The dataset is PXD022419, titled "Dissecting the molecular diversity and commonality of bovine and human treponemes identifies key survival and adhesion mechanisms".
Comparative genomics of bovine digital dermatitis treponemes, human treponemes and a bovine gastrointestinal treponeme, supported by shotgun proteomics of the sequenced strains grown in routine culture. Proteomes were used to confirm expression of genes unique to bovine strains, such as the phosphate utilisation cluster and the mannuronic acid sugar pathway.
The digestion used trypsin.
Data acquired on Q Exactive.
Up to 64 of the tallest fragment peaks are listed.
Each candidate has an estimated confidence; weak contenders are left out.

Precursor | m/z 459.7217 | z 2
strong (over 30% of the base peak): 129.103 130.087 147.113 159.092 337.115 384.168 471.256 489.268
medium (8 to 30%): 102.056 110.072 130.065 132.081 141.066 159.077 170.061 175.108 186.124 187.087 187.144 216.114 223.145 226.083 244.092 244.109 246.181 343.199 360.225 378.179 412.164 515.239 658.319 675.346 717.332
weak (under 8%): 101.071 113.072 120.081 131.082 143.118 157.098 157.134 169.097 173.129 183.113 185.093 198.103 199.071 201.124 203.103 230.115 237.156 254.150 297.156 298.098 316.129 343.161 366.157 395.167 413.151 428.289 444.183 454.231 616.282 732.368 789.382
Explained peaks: 147.113 = y1 +K; 246.181 = y2 +V; 360.225 = y3 +N; 489.268 = y4 +E; 675.346 = y5 +W; 732.368 = y6 +G; 789.382 = y7 +G; 244.092 = b3 +EGG; 129.103 = y1-18; 130.087 = y1-17; 343.199 = y3-17; 471.256 = y4-18; 658.319 = y5-17; 226.083 = b3-18; 412.164 = b4-18; 102.056 = a1; 159.077 = a2; 216.114 = internal GW-28; 244.109 = internal GW; 316.129 = internal WE; 343.161 = internal ENV; 159.092 = imm W
ID: EGGWENVK
Assignment confidence: 0.99
Chemical formula: C40H59N11O14 | Matched intensity: 57% | Protein: ABC3 transporter permease protein domain-containing protein (HMPREF9195_02081, A0AA87NNP9)